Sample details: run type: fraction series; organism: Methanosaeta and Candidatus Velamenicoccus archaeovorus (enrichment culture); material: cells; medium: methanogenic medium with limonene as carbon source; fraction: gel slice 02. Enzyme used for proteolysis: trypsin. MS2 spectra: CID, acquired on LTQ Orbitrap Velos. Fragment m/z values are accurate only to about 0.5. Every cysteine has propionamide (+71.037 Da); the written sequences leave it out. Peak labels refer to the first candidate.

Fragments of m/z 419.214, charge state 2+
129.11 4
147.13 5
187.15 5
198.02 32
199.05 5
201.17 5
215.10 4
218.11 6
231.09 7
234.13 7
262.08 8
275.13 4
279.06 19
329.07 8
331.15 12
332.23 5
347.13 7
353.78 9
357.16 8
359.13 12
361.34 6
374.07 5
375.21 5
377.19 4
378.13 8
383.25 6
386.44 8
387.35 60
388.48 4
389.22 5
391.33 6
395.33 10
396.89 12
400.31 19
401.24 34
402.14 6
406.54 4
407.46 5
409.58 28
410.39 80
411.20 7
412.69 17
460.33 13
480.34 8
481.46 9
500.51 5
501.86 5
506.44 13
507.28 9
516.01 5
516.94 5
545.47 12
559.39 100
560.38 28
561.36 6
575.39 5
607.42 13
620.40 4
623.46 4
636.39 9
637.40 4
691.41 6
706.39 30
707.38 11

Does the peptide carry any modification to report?
Yes. On the peptide: oxidation on M2.

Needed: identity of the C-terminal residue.
Lysine, i.e. K.

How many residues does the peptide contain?
A total of 7 residues.

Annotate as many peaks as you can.
y1 +K: 147.13
y2 +A: 218.11
y3 +I: 331.15
y4 +E: 460.33
y5 +V: 559.39
y6 +M(+15.99): 706.39
y6^2+: 353.78
b2 +MM(+15.99): 279.06
b3 +V: 378.13
b5 +EI: 620.40
b6 +A: 691.41
y1-H2O: 129.11
y2-NH3: 201.17
precursor-H2O^2+: 410.39
y5 iso1: 560.38
y6 iso1: 707.38

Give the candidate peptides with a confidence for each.
MM(+15.99)VEIAK
ID confidence: 98%

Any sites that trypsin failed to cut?
Missed cleavages: none.

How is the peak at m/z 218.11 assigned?
Peak m/z 218.11 -> y2: the last 2 residues (AK), charge 1+.

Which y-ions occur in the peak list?
y1, y2, y3, y4, y5 and y6.

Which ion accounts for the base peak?
Peak m/z 559.39 -> y5: the last 5 residues (VEIAK), charge 1+.